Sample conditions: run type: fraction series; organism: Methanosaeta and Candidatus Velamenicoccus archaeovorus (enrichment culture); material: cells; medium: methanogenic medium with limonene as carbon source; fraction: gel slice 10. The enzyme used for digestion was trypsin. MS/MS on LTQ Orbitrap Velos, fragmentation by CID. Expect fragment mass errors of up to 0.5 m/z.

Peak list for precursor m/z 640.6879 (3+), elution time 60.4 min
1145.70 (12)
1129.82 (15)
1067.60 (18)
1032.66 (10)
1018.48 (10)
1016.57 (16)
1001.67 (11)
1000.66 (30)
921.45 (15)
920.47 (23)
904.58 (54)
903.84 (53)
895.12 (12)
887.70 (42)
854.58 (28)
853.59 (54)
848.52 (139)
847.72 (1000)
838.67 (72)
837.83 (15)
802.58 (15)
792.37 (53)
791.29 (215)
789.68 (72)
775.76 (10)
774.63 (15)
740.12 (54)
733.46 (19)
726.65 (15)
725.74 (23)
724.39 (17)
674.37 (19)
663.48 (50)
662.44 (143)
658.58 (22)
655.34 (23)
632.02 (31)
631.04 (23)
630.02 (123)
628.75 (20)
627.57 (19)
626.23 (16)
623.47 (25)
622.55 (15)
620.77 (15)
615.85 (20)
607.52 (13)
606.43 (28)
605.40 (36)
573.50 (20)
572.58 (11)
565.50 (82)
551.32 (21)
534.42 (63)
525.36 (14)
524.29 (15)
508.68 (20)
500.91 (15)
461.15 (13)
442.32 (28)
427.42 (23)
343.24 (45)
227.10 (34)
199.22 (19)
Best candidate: ILIDRLEFEEGYVPVK - 99%
Modified residues: none
Molecular formula: C90H142N20O26
Bonds covered: 10 of 15
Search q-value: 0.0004
Neutral mass: 1919.042 Da
Residues whose order the peaks leave open: I3-R5, L6-E7, P14-V15
Fragment matches:
| m/z | ion |
|---|---|
| 227.10 | b2 |
| 343.24 | y3 |
| 442.32 | y4 |
| 534.42 | y9²⁺ |
| 565.50 | b9²⁺ |
| 605.40 | y5 |
| 630.02 | b10²⁺ |
| 655.34 | y11²⁺ |
| 658.58 | b11²⁺ |
| 662.44 | y6 |
| 663.48 | y6 isotope |
| 740.12 | b12²⁺ |
| 789.68 | b13²⁺ |
| 791.29 | y13²⁺ or y7 |
| 847.72 | y14²⁺ |
| 853.59 | b7 |
| 854.58 | b7 isotope |
| 887.70 | b15²⁺ |
| 920.47 | y8 |
| 921.45 | y8 isotope |
| 1000.66 | b8 |
| 1001.67 | b8 isotope |
| 1067.60 | y9 |